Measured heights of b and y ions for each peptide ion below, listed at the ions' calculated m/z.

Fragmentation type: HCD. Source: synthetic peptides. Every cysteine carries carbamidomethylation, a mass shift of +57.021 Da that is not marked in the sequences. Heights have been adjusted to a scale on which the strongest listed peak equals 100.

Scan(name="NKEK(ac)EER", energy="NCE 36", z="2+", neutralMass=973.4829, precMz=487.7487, mz=[732.35,603.31,175.12,304.16,430.73,433.20,243.15,372.19,860.45], intensity=[100,71,36,35,30,15,6,5,5], assignment=["y5","y4","y1","y2","y6^2+","y3","b2","b3","y6"])

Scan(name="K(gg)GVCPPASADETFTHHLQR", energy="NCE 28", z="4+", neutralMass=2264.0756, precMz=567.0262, mz=[721.34,559.27,805.39,756.86,642.31,569.61,677.83,656.32,328.66,399.24,853.92,553.32,416.26,377.19,584.80,520.28,690.38,824.41,412.71,1039.54,175.12,280.14,481.23,300.17,303.18,456.22,938.50,345.69], intensity=[100,63,49,46,35,34,28,21,19,19,18,14,13,12,11,9,8,8,6,6,5,5,4,3,3,3,3,2], assignment=["y12^2+","b4","y14^2+","y13^2+","y10^2+","y15^3+","y11^2+","b5","b5^2+","b3","y15^2+","y4","y3","b6^2+","y9^2+","y8^2+","y5","b7","b7^2+","y8","y1","b4^2+","y12^3+","b2","y2","b8^2+","y7","y5^2+"])

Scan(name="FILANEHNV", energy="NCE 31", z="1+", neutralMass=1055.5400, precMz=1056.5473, mz=[369.19,825.43,939.47,261.16,683.31,796.39,612.27,374.24,688.37,498.23,232.13,445.28,559.32,909.48], intensity=[100,45,37,34,32,29,26,25,25,22,12,10,9,3], assignment=["y3","b7","b8","b2","y6","y7","y5","b3","b6","y4","y2","b4","b5","y8"])

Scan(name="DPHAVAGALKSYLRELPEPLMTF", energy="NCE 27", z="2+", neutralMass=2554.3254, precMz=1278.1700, mz=[1220.66,1172.13,834.41,608.31,974.52,1145.11,520.25,591.29,1079.59,1195.63,421.18,832.43,1103.60,960.53,350.15,648.31,719.35,947.49,1068.08], intensity=[100,41,10,8,7,7,5,5,5,5,4,4,4,3,2,2,2,1,1], assignment=["y22^2+","y21^2+","y7","y5","b18^2+","b21^2+","b5","b6","b20^2+","b22^2+","b4","b9","y20^2+","b10","b3","b7","b8","y8","y19^2+"])

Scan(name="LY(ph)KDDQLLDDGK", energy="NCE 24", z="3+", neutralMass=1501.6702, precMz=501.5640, mz=[547.27,204.13,695.30,434.19,650.28,478.71,660.36,147.11,843.33,358.14,573.79,592.77,319.16,956.41,357.12,422.17,788.41,394.71], intensity=[100,50,49,43,42,41,37,24,21,20,19,17,11,11,10,10,10,7], assignment=["y5","y2","y11^2+","y4","b10^2+","b7^2+","y6","y1","b6","b5^2+","y10^2+","b9^2+","y3","b7","b2","b6^2+","y7","y7^2+"])

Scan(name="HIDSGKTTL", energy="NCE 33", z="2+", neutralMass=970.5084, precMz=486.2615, mz=[251.15,233.15,721.37,638.33,370.19,361.19,420.71,510.23,453.21,366.18,834.46,606.35,132.10,739.37,462.29,519.31,319.67,334.20,840.42], intensity=[100,50,47,46,30,29,25,25,23,22,17,14,9,8,7,6,4,4,1], assignment=["b2","y2","y7","b6","b7^2+","y7^2+","b8^2+","b5","b4","b3","y8","y6","y1","b7","y4","y5","b6^2+","y3","b8"])

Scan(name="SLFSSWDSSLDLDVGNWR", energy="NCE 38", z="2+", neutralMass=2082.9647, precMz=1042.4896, mz=[631.33,859.44,201.12,532.26,1261.62,974.47,746.36,1376.64,175.12,1174.59,1087.55,348.19,361.20,1562.72,435.22,475.24,1649.76,1736.79], intensity=[100,52,47,40,34,29,25,24,22,20,17,15,14,7,5,5,3,2], assignment=["y5","y7","b2","y4","y11","y8","y6","y12","y1","y10","y9","b3","y2","y13","b4","y3","y14","y15"])

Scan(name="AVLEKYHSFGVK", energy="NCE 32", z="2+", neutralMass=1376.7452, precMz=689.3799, mz=[604.33,837.43,171.11,674.36,965.52,1094.56,1207.65,537.30,284.20,147.11,483.26,547.79,413.24,450.27,653.86,1231.65,303.20,704.40,566.79,246.18,421.23,1075.56,841.46,928.49], intensity=[100,92,69,59,55,49,48,43,34,31,29,24,16,15,15,15,14,12,7,5,5,5,4,4], assignment=["y10^2+","y7","b2","y6","y8","y9","y10","y5","b3","y1","y8^2+","y9^2+","b4","y4","y11^2+","b11","y3","b6","b10^2+","y2","b7^2+","b9","b7","b8"])

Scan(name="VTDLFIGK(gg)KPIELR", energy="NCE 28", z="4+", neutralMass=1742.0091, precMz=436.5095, mz=[527.82,584.36,657.90,627.38,714.44,201.12,316.15,288.20,755.48,499.31,429.23,576.30,771.95,417.25,548.65,175.12,314.19,389.91,1054.64,333.21,352.22,378.24,530.33], intensity=[100,58,47,37,22,20,16,14,14,13,11,9,7,6,5,4,4,4,4,3,3,3,3], assignment=["y8^2+","y9^2+","y10^2+","y5","y11^2+","b2","b3","y2","y6","y7^2+","b4","b5","y12^2+","y3","y13^3+","y1","y5^2+","y9^3+","y8","y7^3+","y8^3+","y6^2+","y4"])

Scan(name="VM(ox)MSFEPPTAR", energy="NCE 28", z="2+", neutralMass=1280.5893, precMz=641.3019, mz=[1035.49,541.31,247.11,904.45,817.42,670.35,378.15,591.77,465.18,741.29,175.12,444.26,612.25,246.16,1182.53], intensity=[100,97,59,48,35,25,13,10,9,9,7,5,5,3,1], assignment=["y9","y5","b2","y8","y7","y6","b3","y10^2+","b4","b6","y1","y4","b5","y2","y10"])

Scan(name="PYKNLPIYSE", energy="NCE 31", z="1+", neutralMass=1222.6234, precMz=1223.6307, mz=[616.35,608.29,503.26,389.22,261.12,826.48,989.55,398.16,721.38,963.51,713.40,1076.58,235.09,1126.58,835.42], intensity=[100,58,55,33,21,19,19,17,17,14,13,9,3,3,2], assignment=["b5","y5","b4","b3","b2","b7","b8","y3","y6","y8","b6","b9","y2","y9","y7"])

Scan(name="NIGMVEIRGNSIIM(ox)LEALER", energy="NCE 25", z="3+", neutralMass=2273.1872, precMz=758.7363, mz=[1024.04,930.01,228.13,880.47,759.41,995.53,285.16,877.44,990.53,730.41,815.95,617.33,416.20,488.28,495.77,1284.67,175.12,439.23,586.30,829.44,1171.59,304.16,772.90,1397.76], intensity=[100,22,18,13,11,11,9,7,7,6,6,5,3,3,3,3,2,2,2,2,2,1,1,1], assignment=["y18^2+","y16^2+","b2","y15^2+","y13^2+","y17^2+","b3","y7","y8","y6","y14^2+","y5","b4","y4","y8^2+","b12","y1","y7^2+","b11^2+","b15^2+","b11","y2","b14^2+","b13"])